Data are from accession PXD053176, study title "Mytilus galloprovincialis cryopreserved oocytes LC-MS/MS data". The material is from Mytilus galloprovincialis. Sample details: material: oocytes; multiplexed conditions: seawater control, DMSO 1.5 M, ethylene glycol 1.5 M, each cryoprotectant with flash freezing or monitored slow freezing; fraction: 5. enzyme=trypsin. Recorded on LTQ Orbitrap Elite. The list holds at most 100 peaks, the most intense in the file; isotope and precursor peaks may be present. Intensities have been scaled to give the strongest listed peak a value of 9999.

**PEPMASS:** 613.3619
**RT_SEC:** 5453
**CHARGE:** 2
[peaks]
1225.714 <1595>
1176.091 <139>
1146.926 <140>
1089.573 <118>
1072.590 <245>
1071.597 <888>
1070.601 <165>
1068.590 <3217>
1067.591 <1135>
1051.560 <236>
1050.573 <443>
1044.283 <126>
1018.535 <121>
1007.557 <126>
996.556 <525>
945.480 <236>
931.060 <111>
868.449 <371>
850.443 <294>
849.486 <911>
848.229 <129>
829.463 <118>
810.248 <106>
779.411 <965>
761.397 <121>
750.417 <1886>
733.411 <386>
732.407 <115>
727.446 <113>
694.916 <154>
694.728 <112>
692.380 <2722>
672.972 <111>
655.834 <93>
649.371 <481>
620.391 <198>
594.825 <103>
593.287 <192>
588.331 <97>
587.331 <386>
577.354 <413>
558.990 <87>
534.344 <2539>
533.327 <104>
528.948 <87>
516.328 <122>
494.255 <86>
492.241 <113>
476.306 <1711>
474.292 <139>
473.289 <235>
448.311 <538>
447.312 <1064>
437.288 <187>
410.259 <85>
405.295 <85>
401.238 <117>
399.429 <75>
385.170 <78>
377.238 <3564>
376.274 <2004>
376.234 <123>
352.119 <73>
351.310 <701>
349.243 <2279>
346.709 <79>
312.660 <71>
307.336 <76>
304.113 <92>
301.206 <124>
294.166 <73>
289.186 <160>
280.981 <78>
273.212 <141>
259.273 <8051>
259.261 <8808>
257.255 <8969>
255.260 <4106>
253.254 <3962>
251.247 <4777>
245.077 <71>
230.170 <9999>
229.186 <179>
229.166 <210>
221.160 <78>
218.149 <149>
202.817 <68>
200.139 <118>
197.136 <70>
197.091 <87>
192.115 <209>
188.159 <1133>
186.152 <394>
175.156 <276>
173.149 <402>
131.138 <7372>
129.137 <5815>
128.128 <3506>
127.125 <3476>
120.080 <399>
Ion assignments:
mz,ion
120.08,F immonium
127.13,reporter ion
128.13,reporter ion
129.14,reporter ion
131.14,reporter ion
230.17,whole tag
304.11,int(TDS)
349.24,a1
376.27,y1
377.24,b1
447.31,y2
448.31,y2 isotope
476.31,b2
516.33,y3-H2O
534.34,y3
577.35,b3
649.37,y4
692.38,b4
732.41,y5-H2O
750.42,y5
761.40,b5-H2O
779.41,b5
849.49,y6
850.44,b6
1225.71,precursor
Candidates, best first:
* (tmt)-FVTDSAK(tmt) [0.99]
Formula: C50[13C]8H94N10[15N]2O16; Calculated monoisotopic mass: 1224.7120 Da; Mass error: -2.2 ppm; Matched intensity: 49%; Bond coverage: 6 of 6; Source protein: CSMD (MGAL_10B076815, A0A8B6GEX6); Position in protein: 261-267; Organism: Mytilus galloprovincialis; Measured neutral mass: 1224.709 Da; Order taken from the database: none